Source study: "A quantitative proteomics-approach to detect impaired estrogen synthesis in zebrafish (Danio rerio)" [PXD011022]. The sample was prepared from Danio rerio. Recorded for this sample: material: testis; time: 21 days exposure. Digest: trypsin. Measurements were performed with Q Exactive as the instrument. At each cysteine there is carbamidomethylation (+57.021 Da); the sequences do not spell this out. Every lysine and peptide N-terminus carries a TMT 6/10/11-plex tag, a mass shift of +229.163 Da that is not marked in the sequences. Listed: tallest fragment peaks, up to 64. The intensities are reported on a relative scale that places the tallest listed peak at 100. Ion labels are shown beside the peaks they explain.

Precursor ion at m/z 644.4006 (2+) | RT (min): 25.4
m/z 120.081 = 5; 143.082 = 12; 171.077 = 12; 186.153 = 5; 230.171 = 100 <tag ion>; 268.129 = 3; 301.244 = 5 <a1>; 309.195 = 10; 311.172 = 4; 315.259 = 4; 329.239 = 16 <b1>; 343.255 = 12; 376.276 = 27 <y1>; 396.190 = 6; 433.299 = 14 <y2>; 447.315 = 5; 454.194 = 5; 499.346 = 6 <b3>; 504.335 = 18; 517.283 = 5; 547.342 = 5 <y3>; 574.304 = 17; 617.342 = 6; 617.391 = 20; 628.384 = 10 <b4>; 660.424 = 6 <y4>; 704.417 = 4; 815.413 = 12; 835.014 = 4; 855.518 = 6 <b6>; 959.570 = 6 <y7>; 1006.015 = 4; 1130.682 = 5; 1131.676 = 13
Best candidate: VVAELNGK
Probability: 0.99
PTMs: only the fixed ones; Formula: C52[13C]8H104N12[15N]2O16; Calculated monoisotopic mass: 1286.7964 Da; Precursor error: -7.6 ppm; Intensity explained: 51%; Measured neutral mass: 1286.787 Da